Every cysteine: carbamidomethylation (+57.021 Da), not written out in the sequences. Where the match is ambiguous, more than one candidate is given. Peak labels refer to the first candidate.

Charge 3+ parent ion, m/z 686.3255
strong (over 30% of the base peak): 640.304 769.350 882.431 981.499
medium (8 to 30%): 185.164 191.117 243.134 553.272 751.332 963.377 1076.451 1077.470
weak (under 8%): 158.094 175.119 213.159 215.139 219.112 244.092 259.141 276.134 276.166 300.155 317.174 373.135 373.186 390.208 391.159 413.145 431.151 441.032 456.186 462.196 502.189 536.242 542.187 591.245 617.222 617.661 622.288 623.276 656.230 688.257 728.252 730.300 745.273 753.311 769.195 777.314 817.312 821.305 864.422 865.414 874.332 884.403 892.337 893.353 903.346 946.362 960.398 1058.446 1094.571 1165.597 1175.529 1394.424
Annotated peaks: y1-NH3 158.094, y1 175.119, int. LV-CO 185.164, a2 191.117, int. LV 213.159, int. LE-CO 215.139, b2 219.112, int. LE 243.134, int. QD 244.092, y2-NH3 259.141, int. FQ 276.134, y2 276.166, int. DAL 300.155, int. QDE 373.135, y3-NH3 373.186, y3 390.208, int. FQD 391.159, b4 462.196, int. EWDA 502.189, y4-NH3 536.242, y4 553.272, b5 591.245, y5-H2O 622.288, y5-NH3 623.276, y5 640.304, y6-H2O 751.332, y6 769.350, b6 777.314, y7-H2O 864.422, y7-NH3 865.414, b7-H2O 874.332, y7 882.431, b7 892.337, b8-NH3 946.362, b8 963.377, y8 981.499, b9-H2O 1058.446, b9 1076.451, y9 1094.571, b10 1175.529
Likeliest peptide: AFQDEWDALVLESYNTR - 0.99
Elemental formula: C92H133N23O31 | Theoretical neutral mass: 2055.9538 Da | Source protein: Pre-mRNA-processing factor 19 (SMACR_02058, A0A8S8ZQC8) | Taxon: Sordaria macrospora | Residues the ladder does not order: A1-F2, Q3-D4

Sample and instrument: organism=Sordaria macrospora. Conditions of this sample: strain: R19027 (wild type); genotype: wild type; genome: PRJNA391581; material: mycelium; time: 7 days; medium: BMM liquid medium; method: trypsin digestion, pH 8. Protease for the digest: trypsin.